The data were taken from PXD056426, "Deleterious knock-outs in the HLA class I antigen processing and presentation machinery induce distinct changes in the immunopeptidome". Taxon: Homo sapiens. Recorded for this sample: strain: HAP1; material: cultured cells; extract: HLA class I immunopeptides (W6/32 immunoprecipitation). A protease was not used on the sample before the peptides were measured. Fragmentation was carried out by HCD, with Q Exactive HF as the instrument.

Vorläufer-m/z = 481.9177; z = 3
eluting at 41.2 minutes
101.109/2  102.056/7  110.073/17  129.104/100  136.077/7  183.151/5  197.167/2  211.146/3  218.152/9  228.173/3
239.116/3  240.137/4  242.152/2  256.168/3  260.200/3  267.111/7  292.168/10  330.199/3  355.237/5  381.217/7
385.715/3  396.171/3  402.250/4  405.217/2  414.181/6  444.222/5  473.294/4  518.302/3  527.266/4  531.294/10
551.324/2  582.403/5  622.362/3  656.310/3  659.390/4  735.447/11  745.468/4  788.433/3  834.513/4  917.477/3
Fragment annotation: [(110.073, "imm. H"), (531.294, "y4"), (267.111, "b2"), (102.056, "imm. E"), (414.181, "b3"), (402.250, "y3"), (659.390, "y5"), (527.266, "b4"), (656.310, "b5"), (385.715, "y6-H2O++"), (396.171, "b3-H2O"), (788.433, "y6"), (239.116, "a2"), (330.199, "y5++"), (917.477, "y7"), (101.109, "imm. K")]
Plausible peptides:
1. HEFIEEKENRL (99%)
Molecular formula: C63H98N18O21
Share of listed intensity explained: 29%
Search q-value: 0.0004
Stretches of unproven order: H1-E2, N9-L11
Probable co-eluting peptide: KVLAAVYKA/2 at m/z 481.81, with y2 218.152, b2 228.173, y3 381.217, y5 551.324, b6 582.403, y6 622.362, y7 735.447, b7 745.468, y8 834.513